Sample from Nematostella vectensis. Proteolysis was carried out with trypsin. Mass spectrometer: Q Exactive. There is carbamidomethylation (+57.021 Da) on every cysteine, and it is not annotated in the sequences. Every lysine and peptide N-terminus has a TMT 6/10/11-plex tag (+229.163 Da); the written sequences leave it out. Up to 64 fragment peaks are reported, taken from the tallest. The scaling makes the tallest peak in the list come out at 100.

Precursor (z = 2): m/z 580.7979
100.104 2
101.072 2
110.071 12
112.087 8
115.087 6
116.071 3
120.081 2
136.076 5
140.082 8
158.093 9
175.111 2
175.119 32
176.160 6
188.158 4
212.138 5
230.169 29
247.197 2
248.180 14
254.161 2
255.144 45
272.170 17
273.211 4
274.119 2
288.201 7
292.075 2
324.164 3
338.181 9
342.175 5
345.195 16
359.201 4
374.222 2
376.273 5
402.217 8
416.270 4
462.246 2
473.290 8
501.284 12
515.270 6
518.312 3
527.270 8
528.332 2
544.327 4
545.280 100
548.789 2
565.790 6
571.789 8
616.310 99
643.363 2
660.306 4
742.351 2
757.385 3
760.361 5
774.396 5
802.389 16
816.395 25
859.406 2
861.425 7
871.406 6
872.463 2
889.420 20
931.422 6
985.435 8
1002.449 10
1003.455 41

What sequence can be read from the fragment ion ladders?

The neutral mass is 1159.581 Da for the 2+ precursor at m/z 580.7979.

y series | from C-terminus | start H2O + H+ (19.018):
y1 175.119: +156.101 = R
y2 272.170: +97.051 = P
y3 359.201: +87.031 = S
y4 545.280: +186.079 = W
y5 660.306: +115.026 = D
y? 816.395: +156.089 = a gap (could be R, or G + V, in either order)
Subtracting the last y ion from MH+: 344.19 = D with the terminal +229.16

We read the b series from the N-terminus, starting from a proton (1.007):
b1 345.195: +344.188 = D with the terminal +229.16
b2 402.217: +57.022 = G
b3 501.284: +99.067 = V
b4 616.310: +115.026 = D
b5 802.389: +186.079 = W
b6 889.420: +87.031 = S
What remains between the final b ion and the whole peptide (MH+, less water)? 253.16 = a gap (could be P + R, in either order)

The matching sequence is DGVDWSPR, which has a calculated mass of 1159.582 Da.

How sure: near certain, 99%
Peak annotations: 545.280 y4 | 616.310 b4 | 255.144 y2-NH3 | 175.119 y1 | 230.169 cleaved tag | 816.395 y7 | 889.420 b6 | 272.170 y2 | 802.389 b5 | 345.195 b1 | 501.284 b3 | 158.093 y1-NH3 | 527.270 y4-H2O | 402.217 b2 | 112.087 Imm-R-NH3 | 571.789 precursor-H2O^2 | 473.290 a3 | 861.425 a6 | 871.406 b6-H2O | 342.175 y3-NH3 | 774.396 a5 | 359.201 y3 | 660.306 y5 | 742.351 y6-NH3 | 274.119 internal WS | 254.161 y2-H2O | 374.222 a2